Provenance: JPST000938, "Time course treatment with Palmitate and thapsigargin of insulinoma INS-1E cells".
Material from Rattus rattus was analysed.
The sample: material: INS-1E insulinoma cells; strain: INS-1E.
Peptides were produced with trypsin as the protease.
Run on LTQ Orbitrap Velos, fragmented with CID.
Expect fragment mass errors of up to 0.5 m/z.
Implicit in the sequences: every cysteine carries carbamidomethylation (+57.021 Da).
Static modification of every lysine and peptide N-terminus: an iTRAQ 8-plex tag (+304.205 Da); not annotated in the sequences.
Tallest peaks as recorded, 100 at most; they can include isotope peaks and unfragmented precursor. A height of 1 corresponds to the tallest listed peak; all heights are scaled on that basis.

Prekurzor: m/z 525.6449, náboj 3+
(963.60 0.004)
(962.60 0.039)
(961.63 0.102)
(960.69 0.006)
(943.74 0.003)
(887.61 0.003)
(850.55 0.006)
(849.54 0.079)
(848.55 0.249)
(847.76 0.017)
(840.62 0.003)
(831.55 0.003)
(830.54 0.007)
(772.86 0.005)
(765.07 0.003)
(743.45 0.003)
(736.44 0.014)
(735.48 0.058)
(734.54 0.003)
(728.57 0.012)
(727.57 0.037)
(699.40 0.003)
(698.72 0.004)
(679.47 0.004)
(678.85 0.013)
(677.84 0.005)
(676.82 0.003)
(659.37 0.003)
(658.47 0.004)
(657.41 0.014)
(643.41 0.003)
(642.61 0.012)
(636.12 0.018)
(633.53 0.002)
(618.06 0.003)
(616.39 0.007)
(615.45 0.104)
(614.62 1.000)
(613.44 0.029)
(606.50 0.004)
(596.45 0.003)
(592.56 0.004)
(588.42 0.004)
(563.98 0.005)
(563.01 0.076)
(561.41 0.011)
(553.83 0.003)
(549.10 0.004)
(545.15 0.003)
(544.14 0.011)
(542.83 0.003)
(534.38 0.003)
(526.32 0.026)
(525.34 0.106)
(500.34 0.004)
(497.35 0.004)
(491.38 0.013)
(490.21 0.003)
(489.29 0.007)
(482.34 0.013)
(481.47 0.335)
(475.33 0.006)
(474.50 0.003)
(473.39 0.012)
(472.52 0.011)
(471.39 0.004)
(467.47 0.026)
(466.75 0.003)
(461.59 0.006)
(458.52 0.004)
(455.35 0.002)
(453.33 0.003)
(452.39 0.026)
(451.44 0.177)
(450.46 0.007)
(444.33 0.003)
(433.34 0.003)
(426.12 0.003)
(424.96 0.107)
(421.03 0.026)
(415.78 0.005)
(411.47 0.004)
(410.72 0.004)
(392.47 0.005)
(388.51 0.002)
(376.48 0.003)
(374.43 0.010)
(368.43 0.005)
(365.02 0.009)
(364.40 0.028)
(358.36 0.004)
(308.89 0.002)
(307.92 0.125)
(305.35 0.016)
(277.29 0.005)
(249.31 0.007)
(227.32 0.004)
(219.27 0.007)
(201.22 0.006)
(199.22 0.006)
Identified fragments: y1 = 451.44; y2 = 614.62; y2++ = 307.92; y3 = 727.57; y4++ = 421.03; b4 = 735.48; b5 = 848.55; b5++ = 424.96; b6 = 961.63; b6++ = 481.47; b7++ = 563.01; y1 M+1 = 452.39; y2 M+1 = 615.45; y3 M+1 = 728.57; b4 M+1 = 736.44; b5 M+1 = 849.54; b6 M+1 = 962.60
ID: SVN(+0.98)ELIYK
Chance of being right: 0.95
Modified residues: deamidation on N3
Calculated mass: 1573.9177 Da
Precursor error: -3.1 ppm
Intensity explained: 80%
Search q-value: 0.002
Measured neutral mass: 1573.913 Da
Stretches of unproven order: S1-E4